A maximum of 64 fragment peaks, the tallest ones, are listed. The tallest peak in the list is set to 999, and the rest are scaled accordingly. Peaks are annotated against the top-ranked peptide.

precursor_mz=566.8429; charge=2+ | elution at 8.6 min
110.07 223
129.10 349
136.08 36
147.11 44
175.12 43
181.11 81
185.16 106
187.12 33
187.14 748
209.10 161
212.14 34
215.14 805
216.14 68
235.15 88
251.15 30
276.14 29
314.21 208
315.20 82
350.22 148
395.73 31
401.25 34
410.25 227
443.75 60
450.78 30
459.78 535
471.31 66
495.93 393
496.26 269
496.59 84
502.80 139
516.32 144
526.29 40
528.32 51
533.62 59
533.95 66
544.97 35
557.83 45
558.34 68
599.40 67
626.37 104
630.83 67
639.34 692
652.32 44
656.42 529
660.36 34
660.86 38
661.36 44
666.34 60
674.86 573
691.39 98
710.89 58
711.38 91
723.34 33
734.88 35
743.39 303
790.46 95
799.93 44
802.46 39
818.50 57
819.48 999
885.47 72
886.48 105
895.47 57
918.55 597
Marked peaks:
147.11  y1
315.20  y3
471.31  y4
599.40  y5
656.42  y6
819.48  y7
410.25  y7++
918.55  y8
459.78  y8++
516.32  y9++
215.14  b2
314.21  b3
818.50  b7
129.10  y1-H2O
802.46  y7-NH3
187.14  a2
136.08  imm(Y)
ID: TLVYGKRPAK (fairly high)
Mods: none
Monoisotopic mass: 1131.6764 Da
Error: -4.6 ppm
Taxon: Akkermansia muciniphila
Measured neutral mass: 1131.671 Da
Stretches of unproven order: P8-A9

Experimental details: The sample material stems from Akkermansia muciniphila ATCC BAA-835. Recorded for this sample: strain: MucT (ATCC BAA-835); material: cells; medium: basal medium; treatment: vehicle control; time: 21 h. The protein sample was treated with trypsin for digestion. Instrument = Orbitrap Exploris 480; fragmentation = HCD.